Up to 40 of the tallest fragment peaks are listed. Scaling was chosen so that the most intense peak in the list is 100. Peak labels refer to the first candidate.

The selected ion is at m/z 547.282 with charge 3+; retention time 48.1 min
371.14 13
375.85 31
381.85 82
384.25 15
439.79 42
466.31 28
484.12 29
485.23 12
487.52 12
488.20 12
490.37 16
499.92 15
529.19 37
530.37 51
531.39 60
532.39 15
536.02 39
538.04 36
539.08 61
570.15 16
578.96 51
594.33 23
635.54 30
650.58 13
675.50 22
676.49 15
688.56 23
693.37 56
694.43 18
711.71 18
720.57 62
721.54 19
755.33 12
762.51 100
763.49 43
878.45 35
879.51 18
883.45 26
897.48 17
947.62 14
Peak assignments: 762.51: y6, 381.85: y6 2+, 947.62: y8 +GQ, 688.56: y13 2+, 466.31: b5, 594.33: b6 +Q, 693.37: b7 +V, 375.85: b8 2+ +G, 878.45: b9 +Q, 439.79: b9 2+, 488.20: b10 2+ +P, 536.02: b11-H2O 2+, 694.43: b7 isotope, 763.49: y6 isotope, 879.51: b9 isotope
Shortlist: {"YTGGSQVGQPIYEIK": "high"}
Modified residues: none | Chemical formula: C74H114N18O24 | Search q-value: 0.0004 | Observed mass: 1638.824 Da | Order taken from the database: Y1-T2, G3-S5, I11-K15

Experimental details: The sample material stems from Clostridioides difficile 050-P50-2011. Recorded for this sample: material: cells (cytoplasmic proteome); genotype: wild type; treatment: high iron; dose: 15 µM iron; time: exponential growth phase; medium: Clostridium difficile minimal medium (CDMM). Digestion: trypsin. The spectra come from LTQ Orbitrap Elite, and fragmentation was by CID. Low-resolution MS/MS; allow 0.5 m/z on fragment masses.